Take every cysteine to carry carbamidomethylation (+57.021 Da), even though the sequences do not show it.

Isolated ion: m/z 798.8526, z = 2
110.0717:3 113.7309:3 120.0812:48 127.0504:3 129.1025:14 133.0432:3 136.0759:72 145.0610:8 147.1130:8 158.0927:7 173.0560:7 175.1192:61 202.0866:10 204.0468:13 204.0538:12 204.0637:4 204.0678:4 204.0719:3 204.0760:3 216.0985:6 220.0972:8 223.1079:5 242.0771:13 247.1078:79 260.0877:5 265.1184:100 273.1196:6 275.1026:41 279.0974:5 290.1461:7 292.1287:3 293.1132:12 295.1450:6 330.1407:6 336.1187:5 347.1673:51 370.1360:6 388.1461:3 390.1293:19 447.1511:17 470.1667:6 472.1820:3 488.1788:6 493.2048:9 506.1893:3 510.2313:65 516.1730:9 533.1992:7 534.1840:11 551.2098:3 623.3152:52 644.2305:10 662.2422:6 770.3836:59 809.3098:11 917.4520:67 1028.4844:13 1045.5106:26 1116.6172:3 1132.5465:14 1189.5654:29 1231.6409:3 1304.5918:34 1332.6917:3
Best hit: EYDGSQFFLYGDR [99%]
Mods: none
Calculated monoisotopic mass: 1595.6892 Da
Precursor mass error: +0.9 ppm
Explained intensity: 79%
Bond coverage: 11 of 12
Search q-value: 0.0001
Peaks accounted for: a2+ (265.1184) | Imm-Y (136.0759) | y7+ (917.4520) | y4+ (510.2313) | y1+ (175.1192) | y6+ (770.3836) | y5+ (623.3152) | y3+ (347.1673) | Imm-F (120.0812) | b2-H2O+ (275.1026) | y11+ (1304.5918) | y10+ (1189.5654) | y8+ (1045.5106) | b3-H2O+ (390.1293) | b4-H2O+ (447.1511) | y9+ (1132.5465) | int(DGS-H2O) (242.0771) | y8-NH3+ (1028.4844) | b2+ (293.1132) | b7-H2O+ (809.3098) | b5-H2O+ (534.1840) | y4-NH3+ (493.2048) | int(GS) (145.0610) | int(DG) (173.0560) | y2+ (290.1461) | y1-NH3+ (158.0927) | b6-H2O+ (662.2422) | int(FF) (295.1450) | y3-NH3+ (330.1407) | int(SQ) (216.0985) | y2-NH3+ (273.1196) | int(DGS) (260.0877) | int(YDG) (336.1187) | int(YD) (279.0974) | int(DGSQ) (388.1461) | int(GS-H2O) (127.0504)

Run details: Digestion was done with trypsin. Source instrument: Q Exactive.